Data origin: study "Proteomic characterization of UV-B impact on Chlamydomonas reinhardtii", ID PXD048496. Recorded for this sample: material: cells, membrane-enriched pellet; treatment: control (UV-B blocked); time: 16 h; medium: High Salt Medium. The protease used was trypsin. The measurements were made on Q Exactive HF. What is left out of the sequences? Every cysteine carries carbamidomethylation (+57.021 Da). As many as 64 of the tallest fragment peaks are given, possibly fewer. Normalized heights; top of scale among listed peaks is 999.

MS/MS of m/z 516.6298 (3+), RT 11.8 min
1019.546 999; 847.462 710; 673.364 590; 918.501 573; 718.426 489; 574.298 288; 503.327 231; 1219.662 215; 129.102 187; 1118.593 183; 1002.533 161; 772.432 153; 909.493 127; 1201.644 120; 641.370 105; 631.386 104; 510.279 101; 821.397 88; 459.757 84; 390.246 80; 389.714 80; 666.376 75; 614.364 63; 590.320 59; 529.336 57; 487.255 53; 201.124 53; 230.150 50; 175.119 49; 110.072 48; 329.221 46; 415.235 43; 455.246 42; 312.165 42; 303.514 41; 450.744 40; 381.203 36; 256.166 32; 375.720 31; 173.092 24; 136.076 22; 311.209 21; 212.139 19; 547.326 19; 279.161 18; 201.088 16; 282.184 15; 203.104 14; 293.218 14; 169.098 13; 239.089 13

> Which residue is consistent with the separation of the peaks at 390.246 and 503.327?
A residue mass of 113.084, that of leucine or isoleucine (L/I), matches the observed gap of 113.081.

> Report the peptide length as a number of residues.
Number of residues: 14.

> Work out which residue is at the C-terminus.
That is arginine (R).

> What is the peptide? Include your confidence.
TKVTVTAESQLSKR (0.99)

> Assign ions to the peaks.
{"175.119": "y1", "390.246": "y3", "503.327": "y4", "631.386": "y5", "718.426": "y6", "847.462": "y7", "918.501": "y8", "459.757": "y8 2+", "1019.546": "y9", "510.279": "y9 2+", "1219.662": "y11", "230.150": "b2", "329.221": "b3", "529.336": "b5", "614.364": "y5-NH3", "415.235": "y7-H2O 2+", "1002.533": "y9-NH3", "1201.644": "y11-H2O", "212.139": "b2-H2O", "311.209": "b3-H2O", "256.166": "b5-H2O 2+", "450.744": "b9-NH3 2+", "173.092": "int TA", "201.088": "int AE", "201.124": "int VT"}

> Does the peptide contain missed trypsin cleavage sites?
2, after K2 and K13.